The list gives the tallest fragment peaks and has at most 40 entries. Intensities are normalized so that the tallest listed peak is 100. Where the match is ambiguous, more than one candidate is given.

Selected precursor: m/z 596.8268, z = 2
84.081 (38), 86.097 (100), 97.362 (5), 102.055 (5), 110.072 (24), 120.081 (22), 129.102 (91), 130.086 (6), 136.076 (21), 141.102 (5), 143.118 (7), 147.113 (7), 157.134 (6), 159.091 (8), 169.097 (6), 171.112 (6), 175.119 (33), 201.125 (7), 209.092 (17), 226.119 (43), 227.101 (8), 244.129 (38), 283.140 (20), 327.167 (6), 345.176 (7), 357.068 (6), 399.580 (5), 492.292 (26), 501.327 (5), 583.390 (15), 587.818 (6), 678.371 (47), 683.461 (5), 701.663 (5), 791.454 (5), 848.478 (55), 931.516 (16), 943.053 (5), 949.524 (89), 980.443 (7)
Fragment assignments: {"y1 +R": 175.12, "y4 +GFI": 492.29, "y5 +W": 678.37, "y6 +L": 791.45, "y7 +G": 848.48, "y8 +T": 949.52, "b2 +DK": 244.13, "b3 +T": 345.18, "y8-H2O": 931.52, "b2-H2O": 226.12, "b2-NH3": 227.10, "b3-H2O": 327.17, "precursor-H2O++": 587.82, "internal GL-CO": 143.12, "internal GL": 171.11, "immonium K-NH3": 84.08, "immonium L/I": 86.10, "immonium F": 120.08, "immonium W": 159.09}
Sequence: DKTGLWGFIR [0.99]
Molecular formula: C56H85N15O14; Theoretical neutral mass: 1191.6400 Da; Precursor mass error: -0.8 ppm; Bonds covered: 6 of 9; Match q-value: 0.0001; Taxon: Paracoccus denitrificans; Neutral mass: 1191.639 Da; Stretches of unproven order: D1-K2, G7-I9

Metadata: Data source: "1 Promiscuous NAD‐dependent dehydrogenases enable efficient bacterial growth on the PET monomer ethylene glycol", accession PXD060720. Derived from Paracoccus denitrificans SD1. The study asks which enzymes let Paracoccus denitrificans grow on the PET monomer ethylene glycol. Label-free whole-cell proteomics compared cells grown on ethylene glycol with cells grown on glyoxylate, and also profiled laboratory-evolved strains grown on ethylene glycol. Sample conditions: material: cells. Proteolysis was carried out with trypsin. Setup: Orbitrap Exploris 480, HCD.